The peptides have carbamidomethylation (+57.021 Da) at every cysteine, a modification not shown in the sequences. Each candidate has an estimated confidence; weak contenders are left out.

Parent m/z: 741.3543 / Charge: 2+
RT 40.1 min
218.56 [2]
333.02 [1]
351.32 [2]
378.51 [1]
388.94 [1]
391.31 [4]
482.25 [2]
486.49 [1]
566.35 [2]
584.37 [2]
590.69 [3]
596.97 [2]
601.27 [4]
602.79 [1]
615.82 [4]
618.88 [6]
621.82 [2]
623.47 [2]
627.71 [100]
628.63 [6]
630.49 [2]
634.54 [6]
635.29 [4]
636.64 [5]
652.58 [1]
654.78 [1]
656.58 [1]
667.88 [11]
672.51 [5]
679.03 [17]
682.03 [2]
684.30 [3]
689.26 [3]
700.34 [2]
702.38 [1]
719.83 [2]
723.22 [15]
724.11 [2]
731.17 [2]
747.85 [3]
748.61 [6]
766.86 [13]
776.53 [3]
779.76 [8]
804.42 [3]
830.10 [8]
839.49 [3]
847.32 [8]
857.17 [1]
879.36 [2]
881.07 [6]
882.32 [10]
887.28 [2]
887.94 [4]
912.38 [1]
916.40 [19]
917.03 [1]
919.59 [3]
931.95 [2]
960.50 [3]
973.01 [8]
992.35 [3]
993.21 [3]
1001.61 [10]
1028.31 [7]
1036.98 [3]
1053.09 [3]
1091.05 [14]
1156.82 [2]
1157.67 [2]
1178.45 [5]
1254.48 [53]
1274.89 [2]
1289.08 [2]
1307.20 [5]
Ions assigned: 635.29 is y5, 1028.31 is y8, 1254.48 is y10, 627.71 is y10++, 684.30 is y11++, 601.27 is b5, 847.32 is b7, 1178.45 is b10
Matches:
#1 NLPEFFVDESER [almost certain]
Chemical formula: C66H96N16O23 | Calculated monoisotopic mass: 1480.6834 Da | Precursor error: +7.2 ppm | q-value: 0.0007 | Protein: Putative OsmC-like protein (C8U37_12823, A0A2T5I9J5) | Residues: 27-38 | Species: Trichococcus patagoniensis

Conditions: Sample from Trichococcus patagoniensis. Protease for the digest: trypsin. The measurements used LTQ Orbitrap as the mass spectrometer and CID for fragmentation. The fragment scans are low resolution (about ±0.5 m/z).